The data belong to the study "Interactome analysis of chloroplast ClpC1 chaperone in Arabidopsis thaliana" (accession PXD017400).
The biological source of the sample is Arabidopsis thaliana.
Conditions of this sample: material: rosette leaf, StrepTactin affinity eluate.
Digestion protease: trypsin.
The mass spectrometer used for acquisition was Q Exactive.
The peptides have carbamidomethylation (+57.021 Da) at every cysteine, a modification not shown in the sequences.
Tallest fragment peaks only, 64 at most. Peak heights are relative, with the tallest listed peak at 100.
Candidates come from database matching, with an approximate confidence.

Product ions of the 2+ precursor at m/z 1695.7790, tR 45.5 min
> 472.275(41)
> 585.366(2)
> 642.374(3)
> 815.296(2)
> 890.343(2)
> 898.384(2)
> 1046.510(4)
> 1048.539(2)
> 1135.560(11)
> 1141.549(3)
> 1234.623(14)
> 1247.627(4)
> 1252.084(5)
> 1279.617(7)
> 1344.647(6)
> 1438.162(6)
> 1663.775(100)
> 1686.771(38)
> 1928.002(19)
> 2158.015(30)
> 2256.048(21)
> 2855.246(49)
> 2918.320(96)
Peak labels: 472.275 -> y4, 585.366 -> y5, 642.374 -> y6, 1048.539 -> y9, 1135.560 -> y10, 1234.623 -> y11, 1928.002 -> y17, 1279.617 -> y23^2+, 890.343 -> b9, 1247.627 -> y23-CH4SO^2+, 815.296 -> b8-H2O, 1663.775 -> precursor-CH4SO^2+, 1686.771 -> precursor-H2O^2+
Peptide: AESETGEEGPM[Oxidation]VTESDIQHIVSSW[Dioxidation]TGIPVEK 35%